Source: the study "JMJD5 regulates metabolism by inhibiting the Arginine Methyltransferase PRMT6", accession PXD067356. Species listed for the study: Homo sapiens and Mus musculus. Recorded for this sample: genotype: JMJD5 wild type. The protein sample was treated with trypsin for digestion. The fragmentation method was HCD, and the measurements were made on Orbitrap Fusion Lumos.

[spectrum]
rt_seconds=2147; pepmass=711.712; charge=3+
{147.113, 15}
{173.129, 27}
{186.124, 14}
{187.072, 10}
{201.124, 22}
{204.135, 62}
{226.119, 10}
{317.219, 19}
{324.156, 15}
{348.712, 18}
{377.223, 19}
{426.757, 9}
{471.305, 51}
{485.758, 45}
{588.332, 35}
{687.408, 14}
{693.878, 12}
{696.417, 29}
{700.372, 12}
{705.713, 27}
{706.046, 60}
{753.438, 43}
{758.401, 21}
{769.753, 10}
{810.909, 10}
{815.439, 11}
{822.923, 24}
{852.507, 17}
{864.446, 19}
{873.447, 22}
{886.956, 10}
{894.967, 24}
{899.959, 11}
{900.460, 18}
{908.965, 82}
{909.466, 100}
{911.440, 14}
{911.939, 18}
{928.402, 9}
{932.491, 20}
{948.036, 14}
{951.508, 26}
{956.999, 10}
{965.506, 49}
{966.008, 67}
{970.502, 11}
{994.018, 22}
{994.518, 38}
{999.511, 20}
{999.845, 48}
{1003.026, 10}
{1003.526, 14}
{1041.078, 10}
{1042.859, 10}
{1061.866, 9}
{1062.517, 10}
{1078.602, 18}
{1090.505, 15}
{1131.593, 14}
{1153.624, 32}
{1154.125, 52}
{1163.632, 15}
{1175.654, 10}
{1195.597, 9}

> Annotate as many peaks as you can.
{"147.113": "y1", "186.124": "y2-H2O", "204.135": "y2", "317.219": "y3", "485.758": "b8 2+", "693.878": "b12 2+", "705.713": "precursor-H2O 3+", "706.046": "precursor-NH3 3+", "758.401": "b13 2+", "822.923": "b14 2+", "864.446": "b15-H2O 2+", "873.447": "b15 2+", "899.959": "b16-H2O 2+", "900.460": "b16-NH3 2+", "908.965": "b16 2+", "909.466": "b16 2+ M+1", "956.999": "b17-NH3 2+", "965.506": "b17 2+", "966.008": "b17 2+ M+1", "970.502": "b8", "994.018": "b18 2+", "994.518": "b18 2+ M+1", "1163.632": "y11"}

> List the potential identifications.
1. QLAERRTDIFGVEETAIGK (0.99)
Further peaks fit a co-eluting peptide: LSGGGGESDGFFHPEGQPQRLPQPPEVGPQPARK/5 at m/z 711.56, with b2 201.124, y4 471.305, y6 696.417, y7 753.438, y8 852.507, y10 1078.602, y11 1175.654